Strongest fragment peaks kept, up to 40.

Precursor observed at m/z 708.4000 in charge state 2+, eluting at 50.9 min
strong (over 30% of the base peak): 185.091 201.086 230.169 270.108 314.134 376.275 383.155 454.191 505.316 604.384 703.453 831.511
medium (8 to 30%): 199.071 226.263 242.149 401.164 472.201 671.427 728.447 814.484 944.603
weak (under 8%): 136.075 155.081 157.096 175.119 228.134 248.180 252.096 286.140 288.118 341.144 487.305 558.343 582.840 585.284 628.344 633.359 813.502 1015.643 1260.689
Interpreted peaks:
y(1) +K[+229.1629] 376.275
y(2) +E 505.316
y(3) +V 604.384
y(4) +V 703.453
y(5) +Q 831.511
y(6) +L 944.603
b(2) +[+42.0106]-AA 185.091
b(3) +E 314.134
b(4) +S 401.164
b(5) +A 472.201
b(6) +L 585.284
y(2)-H2O 487.305
y(5)-H2O 813.502
y(5)-NH3 814.484
b(4)-H2O 383.155
b(5)-H2O 454.191
a(2) 157.096
a(3) 286.140
internal AE 201.086
internal QV 228.134
internal LQ 242.149
internal AES-H2O 270.108
internal AES 288.118
cleaved tag 230.169
Candidate: [+42.0106]-AAESALQVVEK[+229.1629] (99%)
PTMs: acetylation on the N-terminus and a TMT 6/10/11-plex tag on K11 | Error: -1.1 ppm | Explained intensity: 88% | Measured neutral mass: 1414.785 Da | Order not fixed by the main ion series: A1-A2

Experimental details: Sample source (organism): Homo sapiens. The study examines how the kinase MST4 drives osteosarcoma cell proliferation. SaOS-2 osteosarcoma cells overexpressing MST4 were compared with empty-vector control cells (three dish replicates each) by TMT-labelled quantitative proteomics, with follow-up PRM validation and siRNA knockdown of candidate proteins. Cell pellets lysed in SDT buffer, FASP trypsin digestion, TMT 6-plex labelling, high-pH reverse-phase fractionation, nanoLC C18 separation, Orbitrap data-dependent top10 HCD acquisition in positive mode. Proteins were subjected to digestion with trypsin. Precursors were fragmented using HCD; instrument: Orbitrap Fusion.